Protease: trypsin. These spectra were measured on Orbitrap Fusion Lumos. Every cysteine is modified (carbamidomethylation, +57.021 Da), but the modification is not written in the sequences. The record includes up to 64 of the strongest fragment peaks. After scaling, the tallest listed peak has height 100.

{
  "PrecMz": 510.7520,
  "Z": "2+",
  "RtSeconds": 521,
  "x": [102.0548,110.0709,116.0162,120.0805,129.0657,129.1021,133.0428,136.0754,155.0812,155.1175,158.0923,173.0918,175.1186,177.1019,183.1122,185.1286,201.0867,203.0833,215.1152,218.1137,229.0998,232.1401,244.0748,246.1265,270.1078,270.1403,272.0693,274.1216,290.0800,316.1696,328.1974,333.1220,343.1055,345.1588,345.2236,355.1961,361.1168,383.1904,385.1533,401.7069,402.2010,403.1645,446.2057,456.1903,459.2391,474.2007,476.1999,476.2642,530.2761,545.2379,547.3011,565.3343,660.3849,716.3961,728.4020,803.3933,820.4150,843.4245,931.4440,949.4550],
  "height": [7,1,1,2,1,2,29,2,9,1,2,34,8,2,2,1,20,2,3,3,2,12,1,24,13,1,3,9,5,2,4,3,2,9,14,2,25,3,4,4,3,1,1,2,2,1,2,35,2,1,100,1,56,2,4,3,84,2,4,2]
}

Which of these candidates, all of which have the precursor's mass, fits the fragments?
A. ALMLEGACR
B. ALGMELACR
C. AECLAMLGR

Answer C: AECLAMLGR.

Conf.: 0.99
Labelled peaks:
| m/z | ion |
|---|---|
| 547.3011 | y5 |
| 820.4150 | y7 |
| 660.3849 | y6 |
| 476.2642 | y4 |
| 173.0918 | a2 |
| 133.0428 | immonium C(cam) |
| 361.1168 | b3 |
| 246.1265 | int. CL-CO |
| 201.0867 | b2 |
| 345.2236 | y3 |
| 232.1401 | y2 |
| 274.1216 | int. CL |
| 345.1588 | int. CLA |
| 175.1186 | y1 |
| 102.0548 | immonium E |
| 290.0800 | int. EC |
| 385.1533 | int. ECL-H2O |
| 328.1974 | y3-NH3 |
| 931.4440 | y8-H2O |
| 272.0693 | int. EC-H2O |
| 333.1220 | a3 |
| 215.1152 | y2-NH3 |
| 803.3933 | y7-NH3 |
| 402.2010 | y7-NH3++ |
| 456.1903 | b4-H2O |
| 316.1696 | int. LAM |
| 158.0923 | y1-NH3 |
| 476.1999 | int. CLAM |
| 949.4550 | y8 |
| 343.1055 | b3-H2O |
| 203.0833 | int. AM |
| 459.2391 | y4-NH3 |
| 530.2761 | y5-NH3 |
| 185.1286 | int. LA |
| 403.1645 | int. ECL |
| 474.2007 | b4 |
| 545.2379 | b5 |
| 446.2057 | a4 |